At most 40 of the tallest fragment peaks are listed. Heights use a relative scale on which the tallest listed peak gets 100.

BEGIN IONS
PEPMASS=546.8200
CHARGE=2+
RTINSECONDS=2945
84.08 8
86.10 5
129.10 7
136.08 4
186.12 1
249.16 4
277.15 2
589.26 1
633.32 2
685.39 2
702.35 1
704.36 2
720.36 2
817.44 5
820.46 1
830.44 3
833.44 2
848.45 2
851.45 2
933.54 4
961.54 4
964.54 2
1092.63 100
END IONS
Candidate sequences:
* KLEEGKYLI - probable
Modifications: none; Chemical formula: C51H85N11O15; Explained intensity: 83%; Cleavages seen: 5 of 8; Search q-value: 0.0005; Protein's organism: Homo sapiens; Precursor neutral mass: 1091.625 Da; Order taken from the database: E3-K6
Peak labels: 851.45 -> y7+, 964.54 -> y8+, 685.39 -> b6+, 848.45 -> b7+, 961.54 -> b8+, 833.44 -> y7-H2O+, 830.44 -> b7-H2O+, 820.46 -> a7+, 933.54 -> a8+, 1092.63 -> p+, 84.08 -> immonium K-NH3, 86.10 -> immonium L/I, 136.08 -> immonium Y

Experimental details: The sample was taken from Homo sapiens. The sample: run type: fraction series; strain: SK-N-MC expressing HLA-A*02:01; material: cells; health: Ewing sarcoma; treatment: untreated; extract: HLA class I peptides (bb7.2 immunoprecipitation); fraction: 1. These are peptides measured without any protease digest. Note that the instrument was Orbitrap Fusion.